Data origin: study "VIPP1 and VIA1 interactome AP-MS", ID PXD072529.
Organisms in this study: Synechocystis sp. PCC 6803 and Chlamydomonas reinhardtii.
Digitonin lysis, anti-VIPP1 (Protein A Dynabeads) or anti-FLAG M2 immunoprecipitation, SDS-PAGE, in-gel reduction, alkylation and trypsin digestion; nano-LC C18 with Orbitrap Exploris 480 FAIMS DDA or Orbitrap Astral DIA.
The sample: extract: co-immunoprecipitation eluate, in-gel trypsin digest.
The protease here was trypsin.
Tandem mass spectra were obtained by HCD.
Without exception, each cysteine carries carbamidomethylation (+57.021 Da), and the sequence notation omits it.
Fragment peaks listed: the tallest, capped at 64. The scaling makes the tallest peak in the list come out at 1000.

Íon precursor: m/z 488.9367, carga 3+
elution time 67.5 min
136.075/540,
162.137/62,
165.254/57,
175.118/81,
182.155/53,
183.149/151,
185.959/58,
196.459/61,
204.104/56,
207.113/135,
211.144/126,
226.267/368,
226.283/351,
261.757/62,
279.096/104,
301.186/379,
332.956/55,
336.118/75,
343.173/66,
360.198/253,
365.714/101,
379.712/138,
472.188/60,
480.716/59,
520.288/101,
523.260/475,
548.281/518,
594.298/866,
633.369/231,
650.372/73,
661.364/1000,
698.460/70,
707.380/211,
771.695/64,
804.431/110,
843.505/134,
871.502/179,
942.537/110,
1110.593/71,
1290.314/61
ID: VRYELPLAYANR
Probability correct: 99%
Formula: C67H105N19O18
Calculated monoisotopic mass: 1463.7885 Da
Error: -0.2 ppm
Intensity explained: 68%
Backbone bonds with an ion: 7 of 11
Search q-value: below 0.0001
Source protein: Uncharacterized protein (CHLRE_02g093350v5, A0A2K3E1E9)
Residues: 293-304
Precursor neutral mass: 1463.788 Da
Labelled peaks: {"immonium Y": 136.075, "y1": 175.118, "LP-CO internal": 183.149, "LP internal": 211.144, "y3-NH3": 343.173, "y3": 360.198, "b6++": 379.712, "a4": 520.288, "y4": 523.260, "b4": 548.281, "y5": 594.298, "a5": 633.369, "b5": 661.364, "y6": 707.380, "y7": 804.431, "a7": 843.505, "b7": 871.502, "b8": 942.537}